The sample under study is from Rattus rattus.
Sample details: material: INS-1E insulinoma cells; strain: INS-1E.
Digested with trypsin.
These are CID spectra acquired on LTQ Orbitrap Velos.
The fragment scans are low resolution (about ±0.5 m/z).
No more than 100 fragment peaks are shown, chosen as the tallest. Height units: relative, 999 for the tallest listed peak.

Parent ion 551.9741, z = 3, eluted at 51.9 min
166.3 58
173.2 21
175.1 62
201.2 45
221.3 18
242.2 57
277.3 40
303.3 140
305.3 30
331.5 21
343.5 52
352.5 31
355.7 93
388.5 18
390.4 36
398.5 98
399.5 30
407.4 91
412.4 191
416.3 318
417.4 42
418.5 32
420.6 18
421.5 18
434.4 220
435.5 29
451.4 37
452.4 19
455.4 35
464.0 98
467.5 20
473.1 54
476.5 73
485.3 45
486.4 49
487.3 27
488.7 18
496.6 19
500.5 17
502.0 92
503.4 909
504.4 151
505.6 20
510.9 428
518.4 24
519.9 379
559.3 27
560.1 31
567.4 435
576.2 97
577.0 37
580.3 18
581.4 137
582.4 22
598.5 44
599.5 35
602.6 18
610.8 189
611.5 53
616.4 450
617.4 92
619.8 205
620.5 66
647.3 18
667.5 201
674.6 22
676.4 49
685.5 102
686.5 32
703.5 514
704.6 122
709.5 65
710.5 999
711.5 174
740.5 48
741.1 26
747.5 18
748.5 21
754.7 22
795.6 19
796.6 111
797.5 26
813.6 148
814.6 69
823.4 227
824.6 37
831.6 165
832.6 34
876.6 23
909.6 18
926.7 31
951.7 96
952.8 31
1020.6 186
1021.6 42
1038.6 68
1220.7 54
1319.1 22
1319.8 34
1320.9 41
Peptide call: (+304.21)-EFELQSLSLQR
Confidence: 0.99
Modifications: an iTRAQ 8-plex tag on the N-terminus
Elemental formula: C66[13C]7H120N19[15N]O23
Monoisotopic mass: 1652.9040 Da
Precursor error: -2.2 ppm
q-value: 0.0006
Peak labels: y1 = 175.1 | y2 = 303.3 | y6^2 = 352.5 | y7-18^2 = 407.4 | b4^2 = 412.4 | y3 = 416.3 | y3 13C = 417.4 | b1 = 434.4 | b1 13C = 435.5 | y8-18^2 = 464.0 | y8^2 = 473.1 | b5^2 = 476.5 | y4-18 = 485.3 | y4 = 503.4 | y4 13C = 504.4 | b6-18^2 = 510.9 | b6^2 = 519.9 | b7-18^2 = 567.4 | b7^2 = 576.2 | b2 = 581.4 | b2 13C = 582.4 | y10^2 or b8-18^2 = 610.8 | y5 = 616.4 | y5 13C = 617.4 | b8^2 = 619.8 | b9-18^2 = 667.5 | y6-18 = 685.5 | y6-18 13C = 686.5 | y6 = 703.5 | y6 13C = 704.6 | b3 = 710.5 | b3 13C = 711.5 | b10^2 = 740.5 | y7-18 = 813.6 | b4 = 823.4 | b4 13C = 824.6 | y7 = 831.6 | y7 13C = 832.6 | b5 = 951.7 | b5 13C = 952.8 | b6-18 = 1020.6 | b6 = 1038.6